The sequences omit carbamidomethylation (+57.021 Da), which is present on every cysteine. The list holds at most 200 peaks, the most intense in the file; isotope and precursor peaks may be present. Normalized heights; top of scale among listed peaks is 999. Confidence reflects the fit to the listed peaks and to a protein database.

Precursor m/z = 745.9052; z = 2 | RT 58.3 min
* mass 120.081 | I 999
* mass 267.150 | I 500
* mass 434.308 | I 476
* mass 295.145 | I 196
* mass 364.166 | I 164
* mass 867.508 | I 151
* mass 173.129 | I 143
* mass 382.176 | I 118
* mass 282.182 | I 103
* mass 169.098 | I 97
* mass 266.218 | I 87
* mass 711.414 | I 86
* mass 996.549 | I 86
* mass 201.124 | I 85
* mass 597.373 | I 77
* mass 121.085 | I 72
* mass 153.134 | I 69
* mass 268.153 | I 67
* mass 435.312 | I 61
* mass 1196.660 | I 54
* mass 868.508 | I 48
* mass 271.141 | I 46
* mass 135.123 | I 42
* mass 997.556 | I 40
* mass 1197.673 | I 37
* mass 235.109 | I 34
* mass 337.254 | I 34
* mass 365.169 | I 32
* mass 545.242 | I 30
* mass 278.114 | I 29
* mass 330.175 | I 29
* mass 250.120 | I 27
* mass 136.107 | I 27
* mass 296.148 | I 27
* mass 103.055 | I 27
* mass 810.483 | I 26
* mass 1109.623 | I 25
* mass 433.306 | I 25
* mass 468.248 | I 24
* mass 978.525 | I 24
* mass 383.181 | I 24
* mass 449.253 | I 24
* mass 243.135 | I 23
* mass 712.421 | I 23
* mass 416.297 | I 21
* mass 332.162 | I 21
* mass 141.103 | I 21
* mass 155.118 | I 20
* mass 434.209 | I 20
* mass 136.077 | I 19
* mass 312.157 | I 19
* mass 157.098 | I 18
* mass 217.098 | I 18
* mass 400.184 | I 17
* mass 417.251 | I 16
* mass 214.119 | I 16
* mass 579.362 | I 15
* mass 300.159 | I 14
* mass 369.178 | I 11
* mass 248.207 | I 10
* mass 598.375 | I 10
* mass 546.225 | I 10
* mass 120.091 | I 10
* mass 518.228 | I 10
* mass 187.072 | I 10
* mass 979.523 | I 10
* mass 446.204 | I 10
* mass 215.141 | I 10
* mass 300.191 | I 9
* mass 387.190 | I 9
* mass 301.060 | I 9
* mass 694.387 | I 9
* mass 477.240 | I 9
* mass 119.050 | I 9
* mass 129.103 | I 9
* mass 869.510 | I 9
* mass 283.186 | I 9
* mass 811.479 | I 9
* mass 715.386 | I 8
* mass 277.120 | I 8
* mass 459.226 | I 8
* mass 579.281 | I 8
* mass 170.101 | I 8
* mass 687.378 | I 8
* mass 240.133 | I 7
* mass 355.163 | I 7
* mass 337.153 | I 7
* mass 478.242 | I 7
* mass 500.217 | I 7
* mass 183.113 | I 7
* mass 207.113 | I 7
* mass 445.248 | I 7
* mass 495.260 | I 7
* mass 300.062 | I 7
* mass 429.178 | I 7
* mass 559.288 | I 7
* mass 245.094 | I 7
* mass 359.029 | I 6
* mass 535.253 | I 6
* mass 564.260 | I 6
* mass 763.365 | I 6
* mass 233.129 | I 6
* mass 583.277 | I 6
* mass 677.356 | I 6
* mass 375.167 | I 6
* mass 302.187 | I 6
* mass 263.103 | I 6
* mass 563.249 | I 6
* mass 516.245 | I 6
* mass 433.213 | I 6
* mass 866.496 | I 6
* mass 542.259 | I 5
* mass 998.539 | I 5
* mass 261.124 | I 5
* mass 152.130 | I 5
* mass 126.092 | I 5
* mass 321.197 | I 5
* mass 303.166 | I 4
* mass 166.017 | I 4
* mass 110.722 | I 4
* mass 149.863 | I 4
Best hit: FFSLEGVNYPALK(+6)
ID confidence: 99%
Modifications: a heavy SILAC label on K13
Calculated monoisotopic mass: 1489.7912 Da
Precursor error: +3.1 ppm
Explained intensity: 89%
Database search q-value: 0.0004
Species: Mus musculus
Observed mass: 1489.796 Da
Order taken from the database: none
Peak labels: imm(F) at 120.081 | a2 at 267.150 | y4 at 434.308 | b2 at 295.145 | b3-H2O at 364.166 | y8 at 867.508 | internal SL-CO at 173.129 | b3 at 382.176 | internal PAL at 282.182 | internal PA at 169.098 | y2 at 266.218 | y6 at 711.414 | y9 at 996.549 | internal SL at 201.124 | y5 at 597.373 | imm(F) M+1 at 121.085 | y1 at 153.134 | a2 M+1 at 268.153 | y4 M+1 at 435.312 | y11 at 1196.660 | y8 M+1 at 868.508 | internal GVN at 271.141 | y1-H2O at 135.123 | y9 M+1 at 997.556 | y11 M+1 at 1197.673 | internal FS at 235.109 | y3 at 337.254 | b3-H2O M+1 at 365.169 | internal NY at 278.114 | internal NY-CO at 250.120 | y1-NH3 at 136.107 | b2 M+1 at 296.148 | y7 at 810.483 | y10 at 1109.623 | b3 M+1 at 383.181 | internal LE at 243.135 | y6 M+1 at 712.421 | y4-H2O at 416.297 | internal YPA at 332.162 | internal PA-CO at 141.103 | imm(Y) at 136.077 | internal GV at 157.098 | internal FS-H2O at 217.098 | internal EGVN at 400.184 | internal VN at 214.119 | internal LEG at 300.159 | y2-H2O at 248.207 | y5 M+1 at 598.375 | internal EG at 187.072 | internal NYPA at 446.204 | internal LE-CO at 215.141 | internal SLEG at 387.190 | y6-NH3 at 694.387 | internal GV-CO at 129.103 | y8 M+2 at 869.510 | internal PAL M+1 at 283.186 | internal PA M+1 at 170.101 | internal SL-H2O at 183.113 | internal FS-CO at 207.113 | internal YPAL at 445.248 | b4 at 495.260 | internal YP-CO at 233.129 | internal NYP at 375.167 | internal YP at 261.124

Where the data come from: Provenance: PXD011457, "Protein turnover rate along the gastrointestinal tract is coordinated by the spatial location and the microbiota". The sample analysed here came from Mus musculus. The study measures protein turnover and expression of intestinal epithelial cell proteins in mice by in vivo stable isotope labelling over time. Five intestinal segments are compared, and germ-free mice are compared with conventionally raised mice. The proteins had been digested by trypsin. Acquired with HCD fragmentation.